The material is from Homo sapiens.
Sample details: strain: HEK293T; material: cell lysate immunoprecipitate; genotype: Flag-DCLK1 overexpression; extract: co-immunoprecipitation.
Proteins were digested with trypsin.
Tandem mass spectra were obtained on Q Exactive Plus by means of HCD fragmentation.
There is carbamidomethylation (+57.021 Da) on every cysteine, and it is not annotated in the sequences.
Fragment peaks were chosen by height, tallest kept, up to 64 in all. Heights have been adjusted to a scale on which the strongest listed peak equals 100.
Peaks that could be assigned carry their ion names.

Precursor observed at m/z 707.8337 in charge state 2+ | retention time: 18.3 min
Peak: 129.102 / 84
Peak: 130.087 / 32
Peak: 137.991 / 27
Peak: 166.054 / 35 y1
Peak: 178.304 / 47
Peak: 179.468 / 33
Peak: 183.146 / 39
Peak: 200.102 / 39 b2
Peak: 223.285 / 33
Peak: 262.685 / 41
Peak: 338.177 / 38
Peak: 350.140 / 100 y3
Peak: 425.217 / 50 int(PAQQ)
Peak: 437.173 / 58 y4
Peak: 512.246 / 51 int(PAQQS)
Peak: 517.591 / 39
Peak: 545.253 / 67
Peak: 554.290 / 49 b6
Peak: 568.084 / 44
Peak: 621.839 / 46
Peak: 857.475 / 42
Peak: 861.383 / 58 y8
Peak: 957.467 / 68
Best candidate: QATPGVPAQQSPSM(+15.99) (90%)
PTMs: oxidation on M14; Elemental formula: C58H95N17O22S; Precursor error: -2.1 ppm; Explained intensity: 39%; From protein: Lysine-specific histone demethylase 1A (KDM1A, O60341); Position in protein: 839-852; Neutral mass: 1413.653 Da